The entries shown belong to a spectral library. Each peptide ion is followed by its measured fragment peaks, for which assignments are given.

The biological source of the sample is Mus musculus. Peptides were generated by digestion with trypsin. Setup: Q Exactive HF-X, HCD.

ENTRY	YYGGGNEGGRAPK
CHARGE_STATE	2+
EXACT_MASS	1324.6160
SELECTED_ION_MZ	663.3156
mass/charge|INTENSITY %|label
129.102|40|y1-H2O+
130.087|4|y1-NH3+
136.076|88|Y immonium
147.112|10|y1+
215.139|6|
217.602|4|
217.628|5|
243.134|4|
244.166|16|y2+
299.139|100|a2+
327.134|17|b2+
384.155|6|b3+
422.278|5|
471.740|9|y10++
484.663|8|
491.740|4|y11-NH3++
500.251|52|y11++
528.326|5|y5+
542.271|13|
573.274|4|y12-NH3++
581.783|36|y12++
585.346|22|y6+
606.226|5|
645.793|5|
654.314|6|prec-H2O++
654.806|10|prec-NH3++
714.394|11|y7+
738.324|5|
828.435|8|y8+
871.399|5|
885.454|11|y9+
942.472|15|y10+
955.437|9|
981.482|4|y11-H2O+
982.471|11|y11-NH3+
999.497|89|y11+
1011.420|4|b10+
1082.459|5|b11+
1083.509|7|
1162.558|7|y12+
END
Estimated confidence: 99%

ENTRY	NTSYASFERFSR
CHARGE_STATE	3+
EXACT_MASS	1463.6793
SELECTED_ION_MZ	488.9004
mass/charge|INTENSITY %|label
110.072|15|
120.081|21|F immonium
129.066|13|
129.102|20|
130.065|11|
136.076|22|Y immonium
143.082|13|
147.112|9|
159.091|34|
171.076|20|
175.119|22|y1+
185.165|9|
188.103|20|a2+
197.129|20|
215.139|72|
216.098|16|b2+
217.071|15|
223.109|14|
243.133|14|
260.138|10|
288.134|11|
326.170|15|
359.204|36|
418.994|28|
446.236|65|
464.735|21|y7++
467.889|16|
500.254|54|y8++
581.785|59|y9++
616.297|9|y10-H2O++
625.302|100|y10++
632.314|20|
633.317|47|
675.823|10|y11++
676.323|10|y11++ isotope
680.818|18|
733.360|22|
734.367|80|
911.432|10|y7-NH3+
982.461|8|
END
Estimated confidence: 99%